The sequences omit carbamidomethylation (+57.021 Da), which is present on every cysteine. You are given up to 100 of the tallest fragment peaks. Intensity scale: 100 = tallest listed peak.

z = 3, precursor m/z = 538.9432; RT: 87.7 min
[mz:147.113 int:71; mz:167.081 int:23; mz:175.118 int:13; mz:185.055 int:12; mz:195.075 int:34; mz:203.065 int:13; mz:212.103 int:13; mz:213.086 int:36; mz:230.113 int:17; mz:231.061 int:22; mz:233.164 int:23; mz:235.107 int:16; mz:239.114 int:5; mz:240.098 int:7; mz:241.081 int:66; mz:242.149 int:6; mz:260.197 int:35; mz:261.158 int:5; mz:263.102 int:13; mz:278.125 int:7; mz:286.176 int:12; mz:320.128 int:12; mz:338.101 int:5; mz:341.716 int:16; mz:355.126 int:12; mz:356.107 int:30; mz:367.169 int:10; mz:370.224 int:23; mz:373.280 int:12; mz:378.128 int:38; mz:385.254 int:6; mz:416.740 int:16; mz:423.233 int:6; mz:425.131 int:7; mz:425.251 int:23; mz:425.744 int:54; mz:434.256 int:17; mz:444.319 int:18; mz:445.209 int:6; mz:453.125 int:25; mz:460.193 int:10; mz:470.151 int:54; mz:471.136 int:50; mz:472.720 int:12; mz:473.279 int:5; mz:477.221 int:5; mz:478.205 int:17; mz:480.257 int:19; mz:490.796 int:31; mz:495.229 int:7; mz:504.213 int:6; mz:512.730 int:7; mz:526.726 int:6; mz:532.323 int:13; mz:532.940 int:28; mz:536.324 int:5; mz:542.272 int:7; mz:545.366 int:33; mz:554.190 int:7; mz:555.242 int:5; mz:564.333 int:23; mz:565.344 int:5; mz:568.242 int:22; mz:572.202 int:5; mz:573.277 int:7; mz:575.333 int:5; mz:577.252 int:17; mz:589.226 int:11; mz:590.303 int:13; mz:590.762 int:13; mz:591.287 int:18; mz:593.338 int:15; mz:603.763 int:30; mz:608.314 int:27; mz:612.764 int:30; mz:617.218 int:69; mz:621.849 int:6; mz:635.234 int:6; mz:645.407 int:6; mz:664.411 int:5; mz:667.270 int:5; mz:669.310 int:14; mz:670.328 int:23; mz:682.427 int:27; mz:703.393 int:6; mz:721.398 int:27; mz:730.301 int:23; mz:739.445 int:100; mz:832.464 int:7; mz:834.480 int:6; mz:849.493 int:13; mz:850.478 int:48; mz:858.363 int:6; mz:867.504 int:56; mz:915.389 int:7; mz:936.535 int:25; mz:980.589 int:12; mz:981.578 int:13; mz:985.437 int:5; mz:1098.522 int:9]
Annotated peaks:
| m/z | ion |
|---|---|
| 147.113 | y1 |
| 203.065 | internal-DD-CO |
| 230.113 | a2 |
| 231.061 | internal-DD |
| 233.164 | internal-FI-CO |
| 235.107 | internal-DF-CO |
| 239.114 | internal-HT |
| 240.098 | b2-H2O |
| 241.081 | b2-NH3 |
| 242.149 | internal-IQ |
| 260.197 | y2 |
| 261.158 | internal-FI |
| 263.102 | internal-DF |
| 286.176 | internal-TAL |
| 341.716 | y6^2 |
| 355.126 | b3-H2O |
| 356.107 | b3-NH3 |
| 370.224 | y7^2 |
| 373.280 | y3 |
| 378.128 | internal-DDF |
| 423.233 | internal-HTAL |
| 425.251 | y8-H2O^2 |
| 425.744 | y8-NH3^2 |
| 434.256 | y8^2 |
| 444.319 | y4 |
| 470.151 | b4-H2O |
| 471.136 | b4-NH3 |
| 490.796 | y9^2 |
| 526.726 | b9-H2O^2 |
| 532.940 | p-H2O^3 |
| 545.366 | y5 |
| 564.333 | y10^2 |
| 577.252 | b10-H2O^2 |
| 612.764 | b11-H2O^2 |
| 617.218 | b5-H2O |
| 621.849 | y11^2 |
| 635.234 | b5 |
| 664.411 | y6-H2O |
| 669.310 | b12-H2O^2 |
| 682.427 | y6 |
| 730.301 | b6-H2O |
| 739.445 | y7 |
| 849.493 | y8-H2O |
| 850.478 | y8-NH3 |
| 858.363 | b7-H2O |
| 867.504 | y8 |
| 915.389 | b8-H2O |
| 980.589 | y9 |
Proposed peptides:
1) QEDDFIQGHTALLK (prob. 99%)
Modified residues: none
Chemical formula: C71H111N19O24
Share of listed intensity explained: 65%
Measured neutral mass: 1613.808 Da
Stretches of unproven order: Q1-D3

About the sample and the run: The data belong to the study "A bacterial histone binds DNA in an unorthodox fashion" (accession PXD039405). The sample: organism: Bdellovibrio bacteriovorus; material: cells; extract: whole cell extract; method: Q Exactive, HCD, 120 min gradient. Proteolytic enzyme: trypsin. Peptides were fragmented with HCD.